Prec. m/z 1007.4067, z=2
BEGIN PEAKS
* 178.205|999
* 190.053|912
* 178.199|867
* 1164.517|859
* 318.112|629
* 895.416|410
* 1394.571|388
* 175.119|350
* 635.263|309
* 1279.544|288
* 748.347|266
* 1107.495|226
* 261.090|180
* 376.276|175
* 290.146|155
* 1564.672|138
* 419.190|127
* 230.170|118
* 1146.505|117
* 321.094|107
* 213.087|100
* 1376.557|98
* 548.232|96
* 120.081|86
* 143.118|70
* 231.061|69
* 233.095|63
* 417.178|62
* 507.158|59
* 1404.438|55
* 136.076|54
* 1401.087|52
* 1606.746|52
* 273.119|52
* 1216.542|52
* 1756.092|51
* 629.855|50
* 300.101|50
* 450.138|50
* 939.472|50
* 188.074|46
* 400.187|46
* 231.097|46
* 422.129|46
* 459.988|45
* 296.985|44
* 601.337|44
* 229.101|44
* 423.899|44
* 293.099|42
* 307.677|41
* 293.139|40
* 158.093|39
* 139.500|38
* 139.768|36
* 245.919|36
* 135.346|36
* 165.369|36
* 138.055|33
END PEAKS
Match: [Acetyl]-M[Oxidation]MEGLDDGPDFLSEEDR (probable)
Formula: C82H124N20O35S2
Intensity explained: 65%
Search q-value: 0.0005
Protein: Sorting nexin-6 (Snx6, Q6P8X1)
Residues: 1-17
Species: Mus musculus
Neutral mass: 2012.799 Da
Peaks accounted for: 120.081 immonium F; 158.093 y_1-NH3; 175.119 y_1; 190.053 b_1; 213.087 internal PD; 231.061 internal DD; 233.095 internal ME-CO; 261.090 internal ME; 273.119 y_2-NH3; 290.146 y_2; 293.099 a_2; 300.101 internal MEG-H2O; 318.112 internal MEG; 321.094 b_2; 417.178 internal GPDF; 419.190 y_3; 450.138 b_3; 507.158 b_4; 548.232 y_4; 635.263 y_5; 748.347 y_6; 895.416 y_7; 1107.495 y_9; 1146.505 y_10-H2O; 1164.517 y_10; 1279.544 y_11; 1376.557 y_12-H2O; 1394.571 y_12; 1564.672 y_14

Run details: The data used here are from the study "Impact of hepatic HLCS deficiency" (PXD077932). The sample derives from Mus musculus. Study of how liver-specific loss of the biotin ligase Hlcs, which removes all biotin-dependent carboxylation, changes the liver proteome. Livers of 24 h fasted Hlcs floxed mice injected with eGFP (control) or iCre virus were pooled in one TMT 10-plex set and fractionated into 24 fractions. Liver lysed in 8 M urea/TEAB, digested with LysC and trypsin, TMT 10-plex labelled, basic pH reverse-phase fractionation into 24 fractions, each run 2 h on Easy nLC 1200 with Orbitrap Fusion Lumos, HCD MS2. The sample: run type: fraction series; material: liver; genotype: Hlcs floxed; time: 24 h fasted; tmt mix: eGFP-injected control and iCre-injected Hlcs liver knockout; fraction: 22. Digestion: trypsin. Data were collected with HCD fragmentation on Orbitrap Fusion Lumos.